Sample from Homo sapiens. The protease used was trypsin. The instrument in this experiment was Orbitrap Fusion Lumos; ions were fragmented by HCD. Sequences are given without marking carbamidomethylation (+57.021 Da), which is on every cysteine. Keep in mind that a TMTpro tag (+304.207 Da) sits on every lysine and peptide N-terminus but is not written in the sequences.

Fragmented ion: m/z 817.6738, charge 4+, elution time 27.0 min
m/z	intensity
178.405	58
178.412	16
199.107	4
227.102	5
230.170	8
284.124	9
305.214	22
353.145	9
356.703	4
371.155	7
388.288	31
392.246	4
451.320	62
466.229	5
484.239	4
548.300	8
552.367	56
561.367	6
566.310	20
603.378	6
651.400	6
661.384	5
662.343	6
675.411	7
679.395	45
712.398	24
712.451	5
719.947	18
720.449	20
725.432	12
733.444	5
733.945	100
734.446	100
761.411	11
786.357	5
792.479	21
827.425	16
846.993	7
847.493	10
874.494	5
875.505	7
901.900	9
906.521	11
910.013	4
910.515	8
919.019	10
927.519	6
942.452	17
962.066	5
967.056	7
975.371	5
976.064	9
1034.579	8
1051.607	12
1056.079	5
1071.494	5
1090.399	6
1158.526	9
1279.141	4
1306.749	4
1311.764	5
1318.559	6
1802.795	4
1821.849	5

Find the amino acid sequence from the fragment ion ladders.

The precursor's neutral mass is 3266.666 Da, given m/z 817.6738 and charge 4+.

In the y series, reading runs from the C-terminus and begins at water plus a proton (19.018):
y1 451.320: +432.302 = K(+304.21)
y2 552.367: +101.047 = T
y3 712.398: +160.031 = C(+57.02)
y4 827.425: +115.027 = D
y5 942.452: +115.027 = D
y6 1071.494: +129.042 = E
y7 1158.526: +87.032 = S
y8 1318.559: +160.033 = C(+57.02)
What is left from the last y ion to MH+: 1949.11 = an unresolved gap

b series, N-terminal end first, starting from the mass of a proton (1.007):
b1 392.246: +391.239 = S with the terminal +304.21
b3 566.310: +174.064 = possibly S + S
b4 679.395: +113.085 = L/I
b5 792.479: +113.084 = L/I
b6 906.521: +114.042 = N
b7 1034.579: +128.058 = Q

From b 1034.579, y 1318.559 and the neutral mass: 915.54 = an unresolved gap

Sequence with mass gaps: S(174.064 Da)LLNQ(915.54 Da)CSEDDCTK. Any L could be I.

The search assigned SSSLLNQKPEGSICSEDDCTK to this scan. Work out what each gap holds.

SS accounts for the 174.064 gap (calc. 174.064).
K[+304.2071]PEGSI accounts for the 915.54 gap (calc. 915.535).
Peptide mass: 3266.658 Da (calculated).

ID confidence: near certain, 99%
Identified fragments:
199.107: int(PE-CO)
227.102: int(PE)
284.124: int(PEG)
305.214: cleaved tag
356.703: y_3++
371.155: int(PEGS)
392.246: b_1+
451.320: y_1+
484.239: int(PEGSI)
548.300: b_3-H2O+
552.367: y_2+
561.367: int(QK)
566.310: b_3+
651.400: a_4+
661.384: b_4-H2O+
675.411: int(NQK)
679.395: b_4+
712.398: y_3+
725.432: b_8-NH3++
733.945: b_8++
734.446: b_8++ isotope
792.479: b_5+
827.425: y_4+
846.993: b_10++
847.493: b_10++ isotope
875.505: b_11++
906.521: b_6+
910.013: b_12-H2O++
910.515: b_12-H2O++ isotope
919.019: b_12++
942.452: y_5+
967.056: b_13-NH3++
1034.579: b_7+
1071.494: y_6+
1158.526: y_7+
1318.559: y_8+